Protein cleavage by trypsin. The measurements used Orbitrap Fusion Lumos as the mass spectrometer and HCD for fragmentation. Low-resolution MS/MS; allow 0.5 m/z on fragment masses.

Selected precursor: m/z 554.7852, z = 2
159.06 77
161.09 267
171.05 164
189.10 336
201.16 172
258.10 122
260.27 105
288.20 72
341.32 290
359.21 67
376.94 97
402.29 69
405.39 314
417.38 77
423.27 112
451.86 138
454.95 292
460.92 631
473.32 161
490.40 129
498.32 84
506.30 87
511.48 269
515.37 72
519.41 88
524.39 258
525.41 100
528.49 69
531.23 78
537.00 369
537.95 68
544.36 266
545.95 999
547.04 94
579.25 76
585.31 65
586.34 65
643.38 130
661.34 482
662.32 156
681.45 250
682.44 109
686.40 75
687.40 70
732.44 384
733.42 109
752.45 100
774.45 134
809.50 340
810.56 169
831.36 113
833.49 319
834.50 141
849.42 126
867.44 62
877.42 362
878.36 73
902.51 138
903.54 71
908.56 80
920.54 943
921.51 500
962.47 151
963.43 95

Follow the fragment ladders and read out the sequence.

The 2+ precursor ion, m/z 554.7852, has neutral mass 1107.556 Da.

y series from the C-terminal end, starting value H2O + H+ (19.018):
y2 260.27: +241.25 = a gap that fits K/Q + L/I (order open)
y3 423.27: +163.00 = Y
y4 524.39: +101.12 = T
y5 661.34: +136.95 = H
y6 732.44: +71.10 = A
y7 833.49: +101.05 = T
y8 920.54: +87.05 = S
How far from the last y ion to MH+? 188.02 = a gap that fits G + M, or S + T (order open)

Reading the b ions from the N-terminus, with a proton (1.007) as the start:
b2 189.10: +188.09 = a gap that fits G + M, or S + T (order open)
b(n) 585.31: +396.21 = a gap that this step does not resolve
b(n) 686.40: +101.09 = T
b(n) 849.42: +163.02 = Y
b(n) 962.47: +113.05 = L/I
From: last b ion; to: whole peptide (MH+ - H2O); difference: 128.08 = K/Q

Partial sequence: [188.09 Da]STAHTYL(K/Q). Any L could be I.

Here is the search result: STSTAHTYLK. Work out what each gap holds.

188.09 Da is ST, whose residues add up to 188.080.
Total: 1107.556 Da calculated, 1107.556 Da from the precursor.

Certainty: almost certain, 99%
What each peak is:
161.09: a2
171.05: b2-H2O
189.10: b2
258.10: b3-H2O
260.27: y2
359.21: b4-H2O
417.38: y7++
423.27: y3
460.92: y8++
506.30: y4-H2O
511.48: y9++
524.39: y4
525.41: y4 iso1
545.95: precursor-H2O++
585.31: b6
643.38: y5-H2O
661.34: y5
662.32: y5 iso1
686.40: b7
732.44: y6
733.42: y6 iso1
831.36: b8-H2O
833.49: y7
834.50: y7 iso1
849.42: b8
902.51: y8-H2O
920.54: y8
921.51: y8 iso1
962.47: b9
963.43: b9 iso1